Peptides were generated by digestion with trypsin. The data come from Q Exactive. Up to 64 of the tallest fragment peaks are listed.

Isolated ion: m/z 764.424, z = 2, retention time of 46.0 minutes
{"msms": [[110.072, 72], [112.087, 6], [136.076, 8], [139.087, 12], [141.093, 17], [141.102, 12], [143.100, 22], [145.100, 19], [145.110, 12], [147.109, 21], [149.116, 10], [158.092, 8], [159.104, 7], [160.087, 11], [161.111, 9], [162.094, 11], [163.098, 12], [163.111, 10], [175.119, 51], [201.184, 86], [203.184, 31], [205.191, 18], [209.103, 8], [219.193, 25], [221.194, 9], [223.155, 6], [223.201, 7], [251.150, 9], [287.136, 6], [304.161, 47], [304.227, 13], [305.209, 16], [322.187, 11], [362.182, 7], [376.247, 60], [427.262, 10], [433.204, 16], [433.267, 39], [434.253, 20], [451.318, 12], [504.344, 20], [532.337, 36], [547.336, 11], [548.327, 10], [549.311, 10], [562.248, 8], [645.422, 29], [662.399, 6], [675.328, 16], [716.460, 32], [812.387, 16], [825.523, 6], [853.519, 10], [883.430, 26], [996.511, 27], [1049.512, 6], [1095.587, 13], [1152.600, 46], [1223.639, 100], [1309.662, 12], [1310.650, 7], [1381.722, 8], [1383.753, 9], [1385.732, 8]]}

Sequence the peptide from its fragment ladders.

At charge 2+, a precursor m/z of 764.424 gives a neutral mass of 1526.833 Da.

The y-ion series, read from the C-terminus, with a start of 19.018 (water plus a proton):
y1 175.119: +156.101 = R
y2 304.161: +129.042 = E
y3 433.204: +129.043 = E
y4 562.248: +129.044 = E
y5 675.328: +113.080 = L/I
y6 812.387: +137.059 = H
y7 883.430: +71.043 = A
y8 996.511: +113.081 = L/I
y9 1095.587: +99.076 = V
y10 1152.600: +57.013 = G
Taking the last y ion from MH+ leaves 375.24 = A with the terminal +304.21

b series, N-terminal residue first, counted from a proton (1.007):
b1 376.247: +375.240 = A with the terminal +304.21
b2 433.267: +57.020 = G
b3 532.337: +99.070 = V
b4 645.422: +113.085 = L/I
b5 716.460: +71.038 = A
b6 853.519: +137.059 = H

The spectrum is assigned to [iTRAQ8plex]-AGVLAHLEEER, calculated mass 1526.836 Da. Caveat: nothing in these steps tells L from I.

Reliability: 0.99
Peak annotations:
Imm-H	110.07
Imm-R-NH3	112.09
y1-NH3+	158.09
y1+	175.12
internal AH	209.10
internal HL-CO	223.16
internal HL	251.15
y2-NH3+	287.14
y2+	304.16
internal LAH	322.19
b1+	376.25
b6++	427.26
y3+	433.20
b2+	433.27
a3+	504.34
b3+	532.34
b8++	548.33
y4+	562.25
b4+	645.42
y5+	675.33
b5+	716.46
y6+	812.39
a6+	825.52
b6+	853.52
y7+	883.43
y8+	996.51
y9+	1095.59
y10+	1152.60